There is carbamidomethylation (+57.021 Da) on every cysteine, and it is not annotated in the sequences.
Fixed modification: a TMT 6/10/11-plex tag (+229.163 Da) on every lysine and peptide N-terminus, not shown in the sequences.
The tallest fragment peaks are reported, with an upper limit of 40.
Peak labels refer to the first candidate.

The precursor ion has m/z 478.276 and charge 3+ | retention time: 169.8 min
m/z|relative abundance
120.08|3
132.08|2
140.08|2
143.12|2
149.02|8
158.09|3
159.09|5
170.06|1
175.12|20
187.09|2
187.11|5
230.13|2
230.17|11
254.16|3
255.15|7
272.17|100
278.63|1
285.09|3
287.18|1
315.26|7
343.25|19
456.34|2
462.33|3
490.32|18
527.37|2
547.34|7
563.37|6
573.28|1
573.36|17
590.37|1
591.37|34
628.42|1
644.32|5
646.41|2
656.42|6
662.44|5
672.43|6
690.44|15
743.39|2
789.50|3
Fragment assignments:
mz,ion
175.12,y1 +R
272.17,y2 +P
573.28,y4 +WD
644.32,y5 +A
743.39,y6 +V
343.25,b1 +L
490.32,b2 +F
591.37,b3 +T
690.44,b4 +V
789.50,b5 +V
158.09,y1-NH3
254.16,y2-H2O
255.15,y2-NH3
278.63,y4-NH3++
573.36,b3-H2O
672.43,b4-H2O
315.26,a1
462.33,a2
563.37,a3
662.44,a4
120.08,F immonium
159.09,W immonium
230.17,cleaved tag
Match: LFTVVAWDPR [confident]
Chemical formula: C66[13C]4H106N15[15N]O16 | Theoretical neutral mass: 1431.8077 Da | Bonds covered: 8 of 9 | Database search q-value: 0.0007 | Protein: Serine hydrolase BPHL (BPHL, Q86WA6) | Position in protein: 88-97 | Protein's organism: Homo sapiens | Precursor neutral mass: 1431.806 Da | Order taken from the database: W7-D8

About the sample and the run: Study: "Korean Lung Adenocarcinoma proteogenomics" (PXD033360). Derived from Homo sapiens. Experimental condition: material: lung tissue; clinical group: never-smoker lung adenocarcinoma without EGFR or ALK alteration; extract: tryptic peptides, high-pH reversed-phase fraction, global proteome; fraction: 4. Protein cleavage by trypsin. Instrument: Q Exactive (fragmentation by HCD).